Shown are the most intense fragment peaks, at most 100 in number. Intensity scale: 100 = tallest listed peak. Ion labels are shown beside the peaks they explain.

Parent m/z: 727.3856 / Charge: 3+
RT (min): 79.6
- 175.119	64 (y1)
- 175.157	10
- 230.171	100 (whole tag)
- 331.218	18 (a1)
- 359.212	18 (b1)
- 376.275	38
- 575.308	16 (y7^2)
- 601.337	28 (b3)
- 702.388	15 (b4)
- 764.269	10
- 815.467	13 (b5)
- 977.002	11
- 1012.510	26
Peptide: [TMT6plex]-ELETLTDMK[TMT6plex]EELDR
Reliability: 0.90
Competing matches: none close
Precursor mass error: -4.5 ppm
Protein match: Myosin-9 isoform X1 (myh9b, A0AC58J082)
Location: 1487-1500
Protein's organism: Danio rerio
Order not shown by the fragments: L2-E3, T6-D7, M8-D13

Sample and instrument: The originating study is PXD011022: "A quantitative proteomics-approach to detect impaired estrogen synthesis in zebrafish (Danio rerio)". Species of origin: Danio rerio. Sample details: material: liver; time: 21 days exposure. The proteins had been digested by trypsin. Acquired on Q Exactive.